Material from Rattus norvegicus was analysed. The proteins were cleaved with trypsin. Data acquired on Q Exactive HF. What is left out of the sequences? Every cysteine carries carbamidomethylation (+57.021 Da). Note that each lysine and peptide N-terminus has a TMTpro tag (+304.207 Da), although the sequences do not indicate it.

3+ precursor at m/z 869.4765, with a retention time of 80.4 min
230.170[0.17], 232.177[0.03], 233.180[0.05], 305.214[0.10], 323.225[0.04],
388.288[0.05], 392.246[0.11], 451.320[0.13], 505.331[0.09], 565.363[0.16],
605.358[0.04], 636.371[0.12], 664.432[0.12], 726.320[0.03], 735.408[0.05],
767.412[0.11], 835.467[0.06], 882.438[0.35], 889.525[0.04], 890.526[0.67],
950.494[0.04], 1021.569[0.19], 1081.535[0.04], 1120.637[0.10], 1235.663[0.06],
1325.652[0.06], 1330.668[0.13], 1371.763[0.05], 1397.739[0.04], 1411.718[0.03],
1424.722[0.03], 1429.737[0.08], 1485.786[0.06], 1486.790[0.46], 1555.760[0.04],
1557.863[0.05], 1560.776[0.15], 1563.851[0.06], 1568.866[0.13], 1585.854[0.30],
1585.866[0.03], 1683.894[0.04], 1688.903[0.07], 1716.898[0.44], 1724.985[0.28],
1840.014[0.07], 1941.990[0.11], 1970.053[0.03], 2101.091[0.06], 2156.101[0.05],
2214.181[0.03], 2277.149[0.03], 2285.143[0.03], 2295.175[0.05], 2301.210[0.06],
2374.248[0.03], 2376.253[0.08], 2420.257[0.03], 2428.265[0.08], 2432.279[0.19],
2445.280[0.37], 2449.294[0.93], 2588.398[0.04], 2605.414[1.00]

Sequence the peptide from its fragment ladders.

Charge 3+ and m/z 869.4765 put the neutral mass of the precursor at 2605.408 Da.

y fragments, read from the C-terminus, starting with one water and one proton (19.018):
y1 451.320: +432.302 = K(+304.21)
y2 565.363: +114.043 = N
y3 664.432: +99.069 = V
y5 890.526: +226.094 = perhaps E + P (order unknown)
y6 1021.569: +131.043 = M
y7 1120.637: +99.068 = V
y8 1235.663: +115.026 = D
y10 1724.985: +489.322 = perhaps G + K(+304.21) (order unknown)
y11 1840.014: +115.029 = D
Subtracting the last y ion from MH+: 766.40 = a stretch of undetermined residues

The b series goes from the N-terminus, and its starting value is a proton (1.007):
b1 392.246: +391.239 = S with the terminal +304.21
b2 505.331: +113.085 = L/I
b3 636.371: +131.040 = M
b4 767.412: +131.041 = M
b5 882.438: +115.026 = D
b7 1371.763: +489.325 = perhaps G + K(+304.21) (order unknown)
b8 1486.790: +115.027 = D
b9 1585.854: +99.064 = V
b10 1716.898: +131.044 = M
b(n) 2156.101: +439.203 = a stretch of undetermined residues
Going from the last b ion to the whole peptide (MH+ minus water): 432.30 = K(+304.21)

So far the sequence reads SLMMD[489.325]DVM[226.094]VNK, with masses in place of the unread parts. Read L as L or I.

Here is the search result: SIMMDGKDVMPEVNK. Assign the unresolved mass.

Gap 489.325 -> GK[TMTpro] (489.324)
Gap 226.094 -> PE (226.095)
Calculated mass 2605.410 Da; observed 2605.408 Da.

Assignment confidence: high, 99%
Fragment assignments:
- 890.526: y5+
- 1486.790: b8+
- 1716.898: b10+
- 882.438: b5+
- 1585.854: b9+
- 1724.985: y10+
- 1021.569: y6+
- 565.363: y2+
- 451.320: y1+
- 664.432: y3+
- 636.371: b3+
- 392.246: b1+
- 767.412: b4+
- 1120.637: y7+
- 305.214: whole tag
- 505.331: b2+
- 1688.903: a10+
- 1840.014: y11+
- 1235.663: y8+
- 2156.101: b14+
- 1557.863: a9+
- 1371.763: b7+
- 605.358: int DGK